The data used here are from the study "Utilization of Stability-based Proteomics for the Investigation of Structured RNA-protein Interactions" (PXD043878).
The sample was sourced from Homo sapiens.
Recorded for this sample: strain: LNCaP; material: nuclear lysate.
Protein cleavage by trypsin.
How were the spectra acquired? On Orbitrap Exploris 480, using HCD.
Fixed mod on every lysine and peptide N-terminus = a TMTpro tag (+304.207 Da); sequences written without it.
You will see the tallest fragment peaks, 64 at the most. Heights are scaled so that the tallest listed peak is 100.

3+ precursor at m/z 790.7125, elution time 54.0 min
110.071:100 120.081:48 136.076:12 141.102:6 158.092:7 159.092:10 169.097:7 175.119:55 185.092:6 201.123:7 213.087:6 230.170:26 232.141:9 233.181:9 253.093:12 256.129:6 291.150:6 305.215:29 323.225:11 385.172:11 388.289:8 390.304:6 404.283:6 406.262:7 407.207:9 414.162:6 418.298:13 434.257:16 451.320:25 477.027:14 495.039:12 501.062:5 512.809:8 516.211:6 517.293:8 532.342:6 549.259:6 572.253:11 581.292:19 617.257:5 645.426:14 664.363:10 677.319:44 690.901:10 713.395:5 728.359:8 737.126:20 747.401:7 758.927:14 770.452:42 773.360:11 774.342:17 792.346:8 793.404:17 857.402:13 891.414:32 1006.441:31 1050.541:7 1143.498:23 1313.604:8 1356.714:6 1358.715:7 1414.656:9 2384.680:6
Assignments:
110.071	Imm-H
120.081	Imm-F
158.092	y1-NH3
159.092	Imm-W
175.119	y1
201.123	int(VT)
253.093	int(HD)
305.215	tag ion
406.262	a1
434.257	b1
517.293	b2-CH4SO
549.259	y4
572.253	y9^2
581.292	b2
664.363	b3-CH4SO
677.319	y5
728.359	b3
774.342	y6-H2O
792.346	y6
793.404	b4-CH4SO
857.402	b4
891.414	y7
1006.441	y8
1050.541	b7-CH4SO
1143.498	y9
1313.604	y11
1414.656	y12
Proposed peptides:
- EM[+15.9949]FEVTGLHDVDQGWMR	almost certain
Modified residues: oxidation on M2
Monoisotopic mass: 2369.1105 Da
Error: +2.2 ppm
Share of listed intensity explained: 60%
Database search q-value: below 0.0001
Observed mass: 2369.116 Da